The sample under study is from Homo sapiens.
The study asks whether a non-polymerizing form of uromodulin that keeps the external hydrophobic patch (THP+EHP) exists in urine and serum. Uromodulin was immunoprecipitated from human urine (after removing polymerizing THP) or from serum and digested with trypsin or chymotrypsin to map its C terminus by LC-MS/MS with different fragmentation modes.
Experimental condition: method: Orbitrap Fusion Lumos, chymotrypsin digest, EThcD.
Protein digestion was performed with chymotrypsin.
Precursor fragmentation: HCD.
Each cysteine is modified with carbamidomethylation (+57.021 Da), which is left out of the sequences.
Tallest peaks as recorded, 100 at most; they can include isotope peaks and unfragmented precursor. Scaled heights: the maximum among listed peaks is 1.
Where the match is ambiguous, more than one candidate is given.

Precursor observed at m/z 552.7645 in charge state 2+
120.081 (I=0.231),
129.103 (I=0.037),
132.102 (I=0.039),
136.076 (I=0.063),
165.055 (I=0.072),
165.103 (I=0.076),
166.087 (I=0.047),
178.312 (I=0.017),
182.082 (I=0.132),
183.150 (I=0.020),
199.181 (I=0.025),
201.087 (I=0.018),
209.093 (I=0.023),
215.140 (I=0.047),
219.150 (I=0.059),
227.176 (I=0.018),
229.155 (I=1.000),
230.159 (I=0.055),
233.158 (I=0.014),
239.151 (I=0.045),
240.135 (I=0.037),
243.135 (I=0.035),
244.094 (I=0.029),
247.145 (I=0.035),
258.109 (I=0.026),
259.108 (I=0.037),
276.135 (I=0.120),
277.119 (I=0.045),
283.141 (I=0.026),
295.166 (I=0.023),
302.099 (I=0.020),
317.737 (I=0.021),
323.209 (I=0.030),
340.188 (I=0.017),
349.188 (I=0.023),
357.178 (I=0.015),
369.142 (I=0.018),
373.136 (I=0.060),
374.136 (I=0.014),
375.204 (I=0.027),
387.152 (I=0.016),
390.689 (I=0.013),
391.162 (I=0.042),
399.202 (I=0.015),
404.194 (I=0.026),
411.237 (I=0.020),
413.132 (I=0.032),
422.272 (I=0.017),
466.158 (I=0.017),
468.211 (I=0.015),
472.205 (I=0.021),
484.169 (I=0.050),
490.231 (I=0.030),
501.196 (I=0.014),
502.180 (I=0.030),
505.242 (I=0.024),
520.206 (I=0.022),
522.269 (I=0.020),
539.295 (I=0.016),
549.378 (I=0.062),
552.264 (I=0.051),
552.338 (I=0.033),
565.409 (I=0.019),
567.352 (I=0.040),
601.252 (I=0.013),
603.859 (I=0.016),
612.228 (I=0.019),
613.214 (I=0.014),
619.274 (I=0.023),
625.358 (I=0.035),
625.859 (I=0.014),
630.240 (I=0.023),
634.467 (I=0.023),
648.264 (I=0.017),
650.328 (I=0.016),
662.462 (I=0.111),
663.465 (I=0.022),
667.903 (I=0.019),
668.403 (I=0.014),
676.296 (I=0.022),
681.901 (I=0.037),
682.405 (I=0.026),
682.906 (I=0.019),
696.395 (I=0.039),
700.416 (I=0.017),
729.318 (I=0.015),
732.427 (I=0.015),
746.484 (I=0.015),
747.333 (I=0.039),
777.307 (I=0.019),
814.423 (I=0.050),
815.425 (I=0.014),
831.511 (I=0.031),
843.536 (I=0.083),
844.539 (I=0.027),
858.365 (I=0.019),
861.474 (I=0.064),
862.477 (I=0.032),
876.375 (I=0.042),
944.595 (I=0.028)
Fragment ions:
| m/z | ion |
|---|---|
| 120.081 | imm F |
| 132.102 | y1 |
| 219.150 | a2 |
| 229.155 | y2 |
| 230.159 | y2 isotope |
| 247.145 | b2 |
| 258.109 | int EGA |
| 302.099 | int DEG |
| 340.188 | y3-H2O |
| 373.136 | int QDE |
| 374.136 | int QDE isotope |
| 375.204 | b3 |
| 387.152 | int EGAE |
| 391.162 | int FQD |
| 490.231 | b4 |
| 520.206 | int FQDE |
| 619.274 | b5 |
| 676.296 | b6 |
| 729.318 | b7-H2O |
| 747.333 | b7 |
| 858.365 | b8-H2O |
| 876.375 | b8 |
Proposed peptide: VFQDEGAEPL
Confidence: 99%
Modified residues: none | Chemical formula: C49H73N11O18 | Calculated monoisotopic mass: 1103.5135 Da | Explained intensity: 42% | Neutral mass: 1103.514 Da | Termini: one end was not made by the enzyme | Order not shown by the fragments: V1-F2